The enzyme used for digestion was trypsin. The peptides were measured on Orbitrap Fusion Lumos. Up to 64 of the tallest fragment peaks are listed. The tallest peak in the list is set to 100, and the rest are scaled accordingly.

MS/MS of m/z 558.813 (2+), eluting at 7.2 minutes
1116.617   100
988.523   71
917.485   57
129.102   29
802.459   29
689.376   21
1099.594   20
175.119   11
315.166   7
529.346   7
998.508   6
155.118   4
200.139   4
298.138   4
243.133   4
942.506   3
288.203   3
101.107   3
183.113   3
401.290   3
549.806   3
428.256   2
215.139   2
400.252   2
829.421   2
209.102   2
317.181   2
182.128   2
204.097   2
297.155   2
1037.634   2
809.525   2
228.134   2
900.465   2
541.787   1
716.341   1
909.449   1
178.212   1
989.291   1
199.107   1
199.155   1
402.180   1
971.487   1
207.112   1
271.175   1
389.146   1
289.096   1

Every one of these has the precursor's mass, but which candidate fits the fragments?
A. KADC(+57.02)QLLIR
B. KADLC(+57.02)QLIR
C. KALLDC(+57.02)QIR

It is B, KADLC(+57.02)QLIR.

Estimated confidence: almost certain
Matched peaks: 101.107 -> a1, 175.119 -> y1, 182.128 -> b2-H2O, 183.113 -> b2-NH3, 200.139 -> b2, 271.175 -> y2-NH3, 288.203 -> y2, 289.096 -> internal-C(+57.02)Q, 297.155 -> b3-H2O, 298.138 -> b3-NH3, 315.166 -> b3, 389.146 -> internal-DLC(+57.02), 401.290 -> y3, 402.180 -> internal-LC(+57.02)Q, 529.346 -> y4, 549.806 -> parent-H2O++, 689.376 -> y5, 716.341 -> b6, 802.459 -> y6, 829.421 -> b7, 900.465 -> y7-NH3, 917.485 -> y7, 942.506 -> b8, 988.523 -> y8, 1116.617 -> parent